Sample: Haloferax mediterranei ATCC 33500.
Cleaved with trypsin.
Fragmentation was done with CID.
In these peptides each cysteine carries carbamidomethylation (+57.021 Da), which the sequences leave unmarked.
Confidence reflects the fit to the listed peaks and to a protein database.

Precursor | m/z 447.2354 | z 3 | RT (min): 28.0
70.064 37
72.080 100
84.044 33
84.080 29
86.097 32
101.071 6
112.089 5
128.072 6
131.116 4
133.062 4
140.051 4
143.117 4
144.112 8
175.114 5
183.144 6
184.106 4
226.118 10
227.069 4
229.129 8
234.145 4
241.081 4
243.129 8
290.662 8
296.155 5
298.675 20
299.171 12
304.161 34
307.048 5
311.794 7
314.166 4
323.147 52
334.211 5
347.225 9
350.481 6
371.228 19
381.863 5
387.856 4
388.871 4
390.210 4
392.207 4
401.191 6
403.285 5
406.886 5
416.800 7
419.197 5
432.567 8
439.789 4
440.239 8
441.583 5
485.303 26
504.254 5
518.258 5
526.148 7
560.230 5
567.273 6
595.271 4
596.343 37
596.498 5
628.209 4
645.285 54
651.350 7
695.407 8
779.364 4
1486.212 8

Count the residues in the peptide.
Residues: 11.

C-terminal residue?
Arginine, written R.

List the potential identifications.
KIEPQVPEDER (confidence 0.98)

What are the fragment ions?
70.064 = immonium P, 72.080 = immonium V, 84.044 = immonium E-H2O, 84.080 = immonium K-NH3, 86.097 = immonium L/I, 101.071 = immonium Q, 226.118 = internal PQ, 298.675 = b5++, 304.161 = y2, 323.147 = y5++, 371.228 = b3, 419.197 = y3, 596.343 = b5, 645.285 = y5, 695.407 = b6

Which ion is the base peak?
m/z: 72.080 | Ion: immonium V | Description: the immonium ion of valine

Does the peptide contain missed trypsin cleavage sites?
No cut occurred after K1, so the count is 1.